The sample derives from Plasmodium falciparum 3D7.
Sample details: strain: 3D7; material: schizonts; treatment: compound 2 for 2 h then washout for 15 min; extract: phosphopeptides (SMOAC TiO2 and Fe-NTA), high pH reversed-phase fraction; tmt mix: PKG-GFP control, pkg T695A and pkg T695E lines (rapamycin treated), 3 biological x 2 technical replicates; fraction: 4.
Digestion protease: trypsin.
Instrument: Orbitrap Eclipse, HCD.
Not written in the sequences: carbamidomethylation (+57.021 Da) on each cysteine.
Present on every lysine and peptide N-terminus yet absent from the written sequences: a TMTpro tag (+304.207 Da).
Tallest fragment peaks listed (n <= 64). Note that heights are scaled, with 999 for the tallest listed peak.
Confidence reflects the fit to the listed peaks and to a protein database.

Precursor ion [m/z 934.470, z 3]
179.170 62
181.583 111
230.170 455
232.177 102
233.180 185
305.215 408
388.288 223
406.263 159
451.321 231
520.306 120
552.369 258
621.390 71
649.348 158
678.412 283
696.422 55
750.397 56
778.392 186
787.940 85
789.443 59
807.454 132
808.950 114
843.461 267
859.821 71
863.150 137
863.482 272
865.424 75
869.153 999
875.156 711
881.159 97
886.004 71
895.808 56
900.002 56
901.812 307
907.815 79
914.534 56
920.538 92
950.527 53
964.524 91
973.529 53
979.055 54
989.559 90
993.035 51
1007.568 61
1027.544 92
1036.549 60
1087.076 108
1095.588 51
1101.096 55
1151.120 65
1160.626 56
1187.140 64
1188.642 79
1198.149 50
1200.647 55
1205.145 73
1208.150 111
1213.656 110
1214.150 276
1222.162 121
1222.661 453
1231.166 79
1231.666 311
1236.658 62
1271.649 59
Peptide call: TNEESYKRS[Phospho]IEGS[Phospho]TK, probable
Monoisotopic mass: 2800.3867 Da | Explained intensity: 32% | Backbone bonds with an ion: 8 of 14 | Source protein: peptidylprolyl isomerase (PF3D7_0812500, Q8IAW1) | Protein positions: 490-504 | Species: Plasmodium falciparum | Residues the ladder does not order: Y6-R8, S9-S13
Peak labels:
179.170 62 ?
181.583 111 ?
230.170 455 ?
232.177 102 ?
233.180 185 ?
305.215 408 cleaved tag
388.288 223 ?
406.263 159 b1
451.321 231 y1
520.306 120 b2
552.369 258 y2
621.390 71 y3-H3PO4
649.348 158 b3
678.412 283 y4-H3PO4
696.422 55 ?
750.397 56 a4
778.392 186 b4
787.940 85 ?
789.443 59 ?
807.454 132 y5-H3PO4
808.950 114 b8++
843.461 267 b9-H3PO4++
859.821 71 ?
863.150 137 ?
863.482 272 ?
865.424 75 b5
869.153 999 ?
875.156 711 ?
881.159 97 ?
886.004 71 ?
895.808 56 ?
900.002 56 b10-H3PO4++
901.812 307 precursor-H3PO4+++
907.815 79 ?
914.534 56 ?
920.538 92 y6-H3PO4
950.527 53 ?
964.524 91 b11-H3PO4++
973.529 53 ?
979.055 54 ?
989.559 90 ?
993.035 51 b12-H3PO4++
1007.568 61 ?
1027.544 92 ?
1036.549 60 ?
1087.076 108 ?
1095.588 51 ?
1101.096 55 ?
1151.120 65 ?
1160.626 56 ?
1187.140 64 ?
1188.642 79 ?
1198.149 50 ?
1200.647 55 ?
1205.145 73 ?
1208.150 111 ?
1213.656 110 ?
1214.150 276 ?
1222.162 121 ?
1222.661 453 ?
1231.166 79 ?
1231.666 311 ?
1236.658 62 ?
1271.649 59 ?